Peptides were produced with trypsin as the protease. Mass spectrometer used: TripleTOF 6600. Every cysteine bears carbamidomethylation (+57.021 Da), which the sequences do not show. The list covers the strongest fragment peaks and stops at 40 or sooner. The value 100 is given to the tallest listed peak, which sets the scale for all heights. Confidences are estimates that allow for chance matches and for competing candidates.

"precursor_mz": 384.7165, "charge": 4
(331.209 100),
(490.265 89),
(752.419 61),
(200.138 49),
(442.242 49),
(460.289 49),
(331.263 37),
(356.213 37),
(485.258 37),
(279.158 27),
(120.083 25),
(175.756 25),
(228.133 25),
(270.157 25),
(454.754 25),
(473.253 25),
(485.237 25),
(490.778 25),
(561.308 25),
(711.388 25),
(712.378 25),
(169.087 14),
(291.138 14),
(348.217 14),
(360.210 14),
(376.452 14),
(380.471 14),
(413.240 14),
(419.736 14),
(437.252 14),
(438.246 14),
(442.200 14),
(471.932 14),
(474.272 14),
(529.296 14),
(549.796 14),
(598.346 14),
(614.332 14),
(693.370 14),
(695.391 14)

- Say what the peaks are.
  y3 +GVR at 331.21, y5^2 +PE at 279.16, y6 +G at 614.33, y7 +P at 711.39, y10^2 +HHI at 549.80, b2 +NL at 228.13, b6 at 712.38, b7^2 +I at 413.24, b9^2 +PG at 490.27, y4-18 at 442.24, y5-18^2 at 270.16, y7-18 at 693.37, a2 at 200.14, precursor-17^4 at 380.47, internal PIHH at 485.26, internal PIHHI at 598.35, internal PIHHIP at 695.39

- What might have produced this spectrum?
  NLPIHHIPGPEGVR
Match probability: 0.99